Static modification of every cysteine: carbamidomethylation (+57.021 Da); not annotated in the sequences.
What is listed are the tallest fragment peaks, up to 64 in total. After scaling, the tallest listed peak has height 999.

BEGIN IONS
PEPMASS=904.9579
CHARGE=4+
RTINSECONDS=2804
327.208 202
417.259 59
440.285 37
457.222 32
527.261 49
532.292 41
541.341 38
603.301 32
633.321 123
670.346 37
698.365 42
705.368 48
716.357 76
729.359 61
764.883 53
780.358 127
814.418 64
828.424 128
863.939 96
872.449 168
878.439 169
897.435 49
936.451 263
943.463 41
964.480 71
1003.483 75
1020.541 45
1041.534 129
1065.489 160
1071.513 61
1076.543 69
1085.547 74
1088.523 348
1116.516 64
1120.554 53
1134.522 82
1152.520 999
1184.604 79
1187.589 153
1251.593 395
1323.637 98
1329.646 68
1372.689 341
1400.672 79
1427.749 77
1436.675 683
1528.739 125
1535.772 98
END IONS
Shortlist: {"VVQLTAFHPFESALDALNQVNAVSEGVM[+15.9949]TDELR": "90%"}
PTMs: oxidation on M28 | Formula: C158H250N42O53S | Calculated mass: 3615.7879 Da | Precursor error: +4.0 ppm | Share of listed intensity explained: 68% | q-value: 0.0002 | Neutral mass: 3615.802 Da
Fragment ions: y10 at 1152.52; y13 at 1436.68; y11 at 1251.59; y10-CH4SO at 1088.52; y8 at 936.45; b3 at 327.21; y8-CH4SO at 872.45; y9 at 1065.49; y11-CH4SO at 1187.59; b19(2+) at 1041.53; b15(2+) at 828.42; y6 at 780.36; y5 at 633.32; b16(2+) at 863.94; y10-H2O at 1134.52; b13 at 1427.75; y6-CH4SO at 716.36; b13-H2O(2+) at 705.37; b5 at 541.34; b12-NH3(2+) at 670.35; b4 at 440.29; internal-TAFH at 457.22

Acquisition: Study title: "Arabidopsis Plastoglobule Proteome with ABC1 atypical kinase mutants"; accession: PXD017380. In terms of species, the sample is from Arabidopsis thaliana. Conditions of this sample: strain: Col-0; time: 2.5 weeks growth; medium: soil, 16 hour photoperiod. Proteolysis was carried out with trypsin. Instrument of acquisition: Q Exactive.